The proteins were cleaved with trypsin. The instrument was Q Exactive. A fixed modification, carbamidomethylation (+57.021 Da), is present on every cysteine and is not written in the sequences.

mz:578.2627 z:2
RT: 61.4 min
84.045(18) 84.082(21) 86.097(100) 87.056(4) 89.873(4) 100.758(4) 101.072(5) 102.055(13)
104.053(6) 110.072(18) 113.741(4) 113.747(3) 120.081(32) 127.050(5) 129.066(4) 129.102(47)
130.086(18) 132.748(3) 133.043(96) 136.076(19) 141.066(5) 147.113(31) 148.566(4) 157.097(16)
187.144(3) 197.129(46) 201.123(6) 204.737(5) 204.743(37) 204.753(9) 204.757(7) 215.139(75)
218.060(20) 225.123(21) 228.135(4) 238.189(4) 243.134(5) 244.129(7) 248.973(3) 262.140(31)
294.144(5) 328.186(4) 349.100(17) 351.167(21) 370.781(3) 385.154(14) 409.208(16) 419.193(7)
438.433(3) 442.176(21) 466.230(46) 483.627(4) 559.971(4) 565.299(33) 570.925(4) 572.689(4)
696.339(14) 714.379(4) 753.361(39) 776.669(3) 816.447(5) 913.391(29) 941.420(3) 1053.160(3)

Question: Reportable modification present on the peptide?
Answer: No, none.

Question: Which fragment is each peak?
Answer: 84.045 (imm. E-H2O); 84.082 (imm. K-NH3); 86.097 (imm. L/I); 102.055 (a1); 104.053 (imm. M); 120.081 (imm. F); 129.102 (y1-H2O); 130.086 (y1-NH3); 133.043 (imm. C(cam)); 147.113 (y1); 157.097 (internal VG); 215.139 (a2); 218.060 (internal CG); 225.123 (b2-H2O); 243.134 (b2); 244.129 (y2-H2O); 262.140 (y2); 349.100 (internal CGM); 385.154 (b3-H2O); 409.208 (y3); 419.193 (internal VGFD); 442.176 (b4-H2O); 466.230 (y4); 565.299 (y5); 696.339 (y6); 753.361 (y7); 913.391 (y8)

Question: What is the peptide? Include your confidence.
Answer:
1) ELCGMVGFDK, probability 0.99